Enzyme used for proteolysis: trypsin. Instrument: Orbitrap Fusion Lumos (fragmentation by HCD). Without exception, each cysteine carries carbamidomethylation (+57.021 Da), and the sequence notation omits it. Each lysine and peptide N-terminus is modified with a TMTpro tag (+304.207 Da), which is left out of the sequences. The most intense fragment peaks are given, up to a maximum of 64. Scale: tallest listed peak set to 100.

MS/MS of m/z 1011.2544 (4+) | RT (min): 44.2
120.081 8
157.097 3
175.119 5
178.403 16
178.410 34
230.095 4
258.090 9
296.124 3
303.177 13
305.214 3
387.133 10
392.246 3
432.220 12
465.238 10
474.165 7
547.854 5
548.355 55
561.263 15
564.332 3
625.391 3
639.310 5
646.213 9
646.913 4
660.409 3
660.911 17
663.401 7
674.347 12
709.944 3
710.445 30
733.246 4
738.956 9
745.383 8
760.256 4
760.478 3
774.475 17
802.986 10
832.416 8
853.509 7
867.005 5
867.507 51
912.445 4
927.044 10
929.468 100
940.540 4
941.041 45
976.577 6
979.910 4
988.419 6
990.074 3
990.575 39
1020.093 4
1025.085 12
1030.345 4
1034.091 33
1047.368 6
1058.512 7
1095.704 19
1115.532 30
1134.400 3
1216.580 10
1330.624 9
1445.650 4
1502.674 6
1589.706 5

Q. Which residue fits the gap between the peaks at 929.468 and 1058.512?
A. Spacing 129.044 -> glutamate (E), residue mass 129.043.

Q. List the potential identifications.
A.
1. SATVKPGAVGAGEFVSPCESGDNTGEPSALEEQR [confident]

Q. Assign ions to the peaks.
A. 175.119 -> y1, 303.177 -> y2, 432.220 -> y3, 561.263 -> y4, 674.347 -> y5, 745.383 -> y6, 832.416 -> y7, 929.468 -> y8, 465.238 -> y8^2+, 1058.512 -> y9, 1115.532 -> y10, 1216.580 -> y11, 1330.624 -> y12, 1445.650 -> y13, 1502.674 -> y14, 1589.706 -> y15, 988.419 -> y18^2+, 392.246 -> b1, 564.332 -> b3, 663.401 -> b4, 1095.704 -> b5, 548.355 -> b5^2+, 625.391 -> b7^2+, 660.911 -> b8^2+, 710.445 -> b9^2+, 738.956 -> b10^2+, 774.475 -> b11^2+, 802.986 -> b12^2+, 867.507 -> b13^2+, 941.041 -> b14^2+, 990.575 -> b15^2+, 1034.091 -> b16^2+, 912.445 -> y8-NH3, 979.910 -> y18-NH3^2+, 1025.085 -> b16-H2O^2+, 157.097 -> internal VG, 230.095 -> internal PC-CO, 258.090 -> internal PC, 387.133 -> internal PCE, 474.165 -> internal SPCE, 646.213 -> internal PCESGD, 120.081 -> imm F, 305.214 -> cleaved tag